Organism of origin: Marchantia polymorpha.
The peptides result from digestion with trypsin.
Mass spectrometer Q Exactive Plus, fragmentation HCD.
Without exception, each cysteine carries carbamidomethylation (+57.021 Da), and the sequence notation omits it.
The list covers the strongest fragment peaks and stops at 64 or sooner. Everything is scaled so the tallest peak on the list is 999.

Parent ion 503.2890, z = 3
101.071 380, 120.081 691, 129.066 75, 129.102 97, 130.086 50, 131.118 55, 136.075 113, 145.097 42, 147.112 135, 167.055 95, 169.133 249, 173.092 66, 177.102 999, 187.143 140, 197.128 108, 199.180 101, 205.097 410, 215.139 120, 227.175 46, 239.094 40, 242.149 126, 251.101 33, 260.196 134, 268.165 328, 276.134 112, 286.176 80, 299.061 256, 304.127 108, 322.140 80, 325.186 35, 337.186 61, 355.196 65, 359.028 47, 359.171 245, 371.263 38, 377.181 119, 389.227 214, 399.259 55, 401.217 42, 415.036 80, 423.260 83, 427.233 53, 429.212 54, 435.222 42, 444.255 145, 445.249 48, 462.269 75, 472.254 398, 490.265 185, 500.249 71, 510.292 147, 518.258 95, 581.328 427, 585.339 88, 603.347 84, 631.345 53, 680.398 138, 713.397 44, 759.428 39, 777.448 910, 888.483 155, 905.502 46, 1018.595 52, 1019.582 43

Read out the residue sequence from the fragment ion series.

The neutral mass of the precursor (m/z 503.2890, 3+) is 1506.845 Da.

Here is the y series, read from the C-terminus and starting from water plus a proton (19.018):
y1 147.112: +128.094 = K
y2 260.196: +113.084 = L/I
y3 423.260: +163.064 = Y
y4 510.292: +87.032 = S
y5 581.328: +71.036 = A
y6 680.398: +99.070 = V
y7 777.448: +97.050 = P
y8 905.502: +128.054 = Q
y9 1018.595: +113.093 = L/I
Gap from the last y ion to MH+: 489.26 = an open gap

b series | from N-terminus | start H+ (1.007):
b2 205.097: +204.090 = maybe F + G; order not shown
b3 276.134: +71.037 = A
b4 377.181: +101.047 = T
b5 490.265: +113.084 = L/I
b6 603.347: +113.082 = L/I

Partial sequence: [204.090 Da]ATLLQPVASYLK. Mass does not tell L from I, so L stands for either.

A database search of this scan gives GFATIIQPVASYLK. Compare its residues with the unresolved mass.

GF accounts for the 204.090 gap (calc. 204.090).
The peptide's calculated mass is 1506.845 Da.

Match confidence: 0.99
Assignments: 101.071 imm. Q; 120.081 imm. F; 129.102 y(1)-H2O; 130.086 y(1)-NH3; 136.075 imm. Y; 145.097 internal-AT-CO; 147.112 y(1); 169.133 internal-PV-CO; 173.092 internal-AT; 177.102 a(2); 187.143 internal-TI-CO; 197.128 internal-PV; 199.180 internal-II-CO; 205.097 b(2); 215.139 internal-TI; 227.175 internal-II; 242.149 internal-IQ; 251.101 internal-SY; 260.196 y(2); 268.165 internal-PVA; 276.134 b(3); 286.176 internal-ATI; 304.127 internal-ASY-H2O; 322.140 internal-ASY; 325.186 internal-QPV; 355.196 internal-PVAS; 359.171 b(4)-H2O; 377.181 b(4); 389.227 y(7)++; 399.259 internal-ATII; 423.260 y(3); 435.222 internal-ASYL; 444.255 y(8)-H2O++; 462.269 a(5); 472.254 b(5)-H2O; 490.265 b(5); 510.292 y(4); 518.258 internal-PVASY; 581.328 y(5); 585.339 b(6)-H2O; 603.347 b(6); 631.345 internal-PVASYL; 680.398 y(6); 713.397 b(7)-H2O; 777.448 y(7); 888.483 y(8)-NH3; 905.502 y(8); 1018.595 y(9)